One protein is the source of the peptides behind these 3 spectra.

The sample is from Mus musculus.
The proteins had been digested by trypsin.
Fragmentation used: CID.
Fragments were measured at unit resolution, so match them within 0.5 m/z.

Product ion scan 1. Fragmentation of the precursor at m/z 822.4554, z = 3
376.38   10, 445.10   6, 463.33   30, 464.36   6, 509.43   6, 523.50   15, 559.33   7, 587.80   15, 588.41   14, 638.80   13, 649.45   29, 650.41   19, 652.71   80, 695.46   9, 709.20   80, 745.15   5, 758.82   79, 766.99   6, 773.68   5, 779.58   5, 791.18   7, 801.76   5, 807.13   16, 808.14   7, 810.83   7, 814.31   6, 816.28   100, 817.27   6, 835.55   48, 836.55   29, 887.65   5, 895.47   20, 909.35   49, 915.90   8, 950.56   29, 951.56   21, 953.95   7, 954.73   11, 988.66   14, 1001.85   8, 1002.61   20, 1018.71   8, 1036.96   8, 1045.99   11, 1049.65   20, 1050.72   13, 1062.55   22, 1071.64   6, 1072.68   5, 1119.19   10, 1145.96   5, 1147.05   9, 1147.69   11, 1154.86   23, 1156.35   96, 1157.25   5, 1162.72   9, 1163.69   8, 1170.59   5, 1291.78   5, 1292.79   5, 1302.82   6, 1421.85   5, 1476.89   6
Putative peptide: (tmt)-LSEK(tmt)EEEIVDWWSK(tmt) - 99%
Matched peaks: y1 = 376.38, y2 = 463.33, y3 = 649.45, y4 = 835.55, y5 = 950.56, y6 = 1049.65, y7 = 1162.72, y8 = 1291.78, y11++ = 953.95, y12++ = 1018.71, y13++ = 1062.55, b3 = 559.33, b5++ = 523.50, b6++ = 587.80, b7++ = 652.71, b8++ = 709.20, b9++ = 758.82, b10++ = 816.28, b11++ = 909.35, b13++ = 1045.99, b10-H2O++ = 807.13, y2 13C = 464.36, y4 13C = 836.55, y5 13C = 951.56, y6 13C = 1050.72, y7 13C = 1163.69

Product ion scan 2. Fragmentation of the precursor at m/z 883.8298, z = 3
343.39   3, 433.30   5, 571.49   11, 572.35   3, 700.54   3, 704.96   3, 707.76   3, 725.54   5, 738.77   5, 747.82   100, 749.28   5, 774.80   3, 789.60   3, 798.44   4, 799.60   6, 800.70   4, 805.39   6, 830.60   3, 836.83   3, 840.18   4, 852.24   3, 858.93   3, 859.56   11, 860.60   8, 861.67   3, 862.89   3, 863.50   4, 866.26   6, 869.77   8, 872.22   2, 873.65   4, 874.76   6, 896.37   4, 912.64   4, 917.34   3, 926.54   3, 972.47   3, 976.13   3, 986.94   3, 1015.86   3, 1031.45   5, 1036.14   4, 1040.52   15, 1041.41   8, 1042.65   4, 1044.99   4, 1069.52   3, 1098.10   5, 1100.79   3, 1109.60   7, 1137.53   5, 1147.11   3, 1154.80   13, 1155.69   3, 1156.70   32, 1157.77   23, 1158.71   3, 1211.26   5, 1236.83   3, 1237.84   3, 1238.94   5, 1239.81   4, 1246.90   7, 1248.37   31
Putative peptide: (tmt)-LIDEVIEDTRYTLPVTEGK(tmt) - 99%
Matched peaks: y2 = 433.30, y6 = 859.56, y9 = 1236.83, y11++ = 747.82, y16++ = 1040.52, b1 = 343.39, b3 = 571.49, b4 = 700.54, b5 = 799.60, b6 = 912.64, b8 = 1156.70, b3 13C = 572.35, b5 13C = 800.70, b8 13C = 1157.77

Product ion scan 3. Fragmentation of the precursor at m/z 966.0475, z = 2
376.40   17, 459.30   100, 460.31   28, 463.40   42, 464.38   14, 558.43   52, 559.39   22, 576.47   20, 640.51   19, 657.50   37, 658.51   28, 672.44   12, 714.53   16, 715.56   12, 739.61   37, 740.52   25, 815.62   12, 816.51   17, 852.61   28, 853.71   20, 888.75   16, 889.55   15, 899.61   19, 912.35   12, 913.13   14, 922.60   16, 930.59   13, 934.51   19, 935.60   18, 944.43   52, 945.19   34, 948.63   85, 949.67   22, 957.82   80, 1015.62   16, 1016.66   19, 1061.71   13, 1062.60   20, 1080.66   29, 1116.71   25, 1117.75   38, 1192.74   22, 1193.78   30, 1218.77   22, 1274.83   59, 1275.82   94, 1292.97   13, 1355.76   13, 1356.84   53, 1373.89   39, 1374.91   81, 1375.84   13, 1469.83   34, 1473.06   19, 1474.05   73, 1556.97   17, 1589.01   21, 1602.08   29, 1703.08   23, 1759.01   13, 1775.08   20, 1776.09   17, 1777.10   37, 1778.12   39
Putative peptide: (tmt)-NDVVGTTYLYLSK(tmt) - 99%
Matched peaks: y1 = 376.40, y2 = 463.40, y3 = 576.47, y4 = 739.61, y5 = 852.61, y6 = 1015.62, y7 = 1116.71, y9 = 1274.83, y10 = 1373.89, y11 = 1473.06, b2 = 459.30, b3 = 558.43, b4 = 657.50, b5 = 714.53, b6 = 815.62, b9 = 1192.74, b10 = 1355.76, y10-NH3 = 1356.84, b4-NH3 = 640.51, b7-NH3 = 899.61, b8-H2O = 1061.71, b8-NH3 = 1062.60, b2 13C = 460.31, y2 13C = 464.38, b3 13C = 559.39, y5 13C = 853.71

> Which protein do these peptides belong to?
Myoferlin (Myof, Q69ZN7).